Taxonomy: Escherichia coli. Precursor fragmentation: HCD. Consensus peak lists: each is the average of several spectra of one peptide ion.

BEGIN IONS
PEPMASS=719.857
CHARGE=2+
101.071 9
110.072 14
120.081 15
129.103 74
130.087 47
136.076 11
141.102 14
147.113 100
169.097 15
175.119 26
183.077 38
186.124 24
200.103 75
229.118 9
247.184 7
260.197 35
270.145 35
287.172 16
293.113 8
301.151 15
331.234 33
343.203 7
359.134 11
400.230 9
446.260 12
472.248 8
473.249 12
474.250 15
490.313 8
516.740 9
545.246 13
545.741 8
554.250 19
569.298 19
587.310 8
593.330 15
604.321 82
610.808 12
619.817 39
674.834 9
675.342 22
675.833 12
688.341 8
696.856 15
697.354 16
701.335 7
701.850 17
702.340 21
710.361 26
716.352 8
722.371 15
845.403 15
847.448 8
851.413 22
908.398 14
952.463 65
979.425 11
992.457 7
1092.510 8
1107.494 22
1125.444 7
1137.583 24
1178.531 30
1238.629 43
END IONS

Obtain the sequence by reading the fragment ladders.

The neutral mass calculated from the precursor m/z 719.857 and charge 2+ is 1437.699 Da.

y ions: C-terminus first, starting mass water plus a proton (19.018):
y1 147.113: +128.095 = K
y2 260.197: +113.084 = L/I
y3 331.234: +71.037 = A
y4 446.260: +115.026 = D
y5 593.330: +147.070 = F
y6 722.371: +129.041 = E
y7 851.413: +129.042 = E
y8 952.463: +101.050 = T
From the last y ion to the whole peptide (MH+): 486.24 = an unresolved gap

b ladder, read from the N-terminal end, beginning with a proton (1.007):
b2 200.103: +199.096 = a mass that would fit A + Q
b3 301.151: +101.048 = T

b 301.151 plus y 952.463 differs from the neutral mass plus two protons by 186.10 = a mass that would fit S + V

These singly charged ions give only part of the sequence: [gap 199.096]T[gap 186.10]TEEFDALK. Read L as L or I.

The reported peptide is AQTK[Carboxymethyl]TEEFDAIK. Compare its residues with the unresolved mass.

Gap 199.096 -> AQ (199.096)
Gap 186.10 -> K[Carboxymethyl] (186.100)
The whole peptide comes to 1437.699 Da, against 1437.699 measured.

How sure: high, 99%
Identified fragments: 147.113: y(1), 260.197: y(2), 331.234: y(3), 446.260: y(4), 593.330: y(5), 722.371: y(6), 851.413: y(7), 952.463: y(8), 200.103: b(2), 301.151: b(3), 129.103: y(1)-H2O, 130.087: y(1)-NH3, 183.077: b(2)-NH3, 545.741: b(9)-H2O²⁺, 101.071: Q immonium, 120.081: F immonium